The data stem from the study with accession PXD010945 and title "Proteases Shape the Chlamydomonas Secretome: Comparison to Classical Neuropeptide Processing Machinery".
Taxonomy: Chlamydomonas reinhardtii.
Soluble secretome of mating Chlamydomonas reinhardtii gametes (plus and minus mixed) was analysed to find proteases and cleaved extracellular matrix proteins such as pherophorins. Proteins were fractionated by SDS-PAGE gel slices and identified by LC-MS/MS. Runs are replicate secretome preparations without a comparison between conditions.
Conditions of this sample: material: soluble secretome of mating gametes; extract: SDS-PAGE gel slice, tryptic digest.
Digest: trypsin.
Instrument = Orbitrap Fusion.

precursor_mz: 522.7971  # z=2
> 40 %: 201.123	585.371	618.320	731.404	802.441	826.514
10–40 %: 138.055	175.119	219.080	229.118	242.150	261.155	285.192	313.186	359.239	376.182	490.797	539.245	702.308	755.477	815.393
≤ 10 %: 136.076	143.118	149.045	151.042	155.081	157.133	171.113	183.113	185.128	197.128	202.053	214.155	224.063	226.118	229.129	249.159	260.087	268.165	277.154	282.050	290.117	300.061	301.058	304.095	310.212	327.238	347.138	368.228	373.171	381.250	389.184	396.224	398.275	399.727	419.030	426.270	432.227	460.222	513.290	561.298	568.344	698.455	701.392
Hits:
1. AM(+15.99)AGLPVTIR (confidence 0.99)
Mods: oxidation on M2; Calculated monoisotopic mass: 1043.5798 Da; Explained intensity: 31%; Bond coverage: 5 of 9; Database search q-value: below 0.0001; Protein's organism: Chlamydomonas reinhardtii; Measured neutral mass: 1043.580 Da; Stretches of unproven order: A1-M2, P6-I9
Annotation: 155.081 -> b2-CH4SO, 175.119 -> y1, 219.080 -> b2, 226.118 -> b3-CH4SO, 242.150 -> int(AGL), 268.165 -> int(GLP), 290.117 -> b3, 310.212 -> int(LPV), 347.138 -> b4, 389.184 -> int(M(+15.99)AGL), 396.224 -> b5-CH4SO, 432.227 -> a5, 460.222 -> b5, 490.797 -> precursor-CH4SO^2+, 568.344 -> y5-NH3, 585.371 -> y5, 698.455 -> y6, 755.477 -> y7, 826.514 -> y8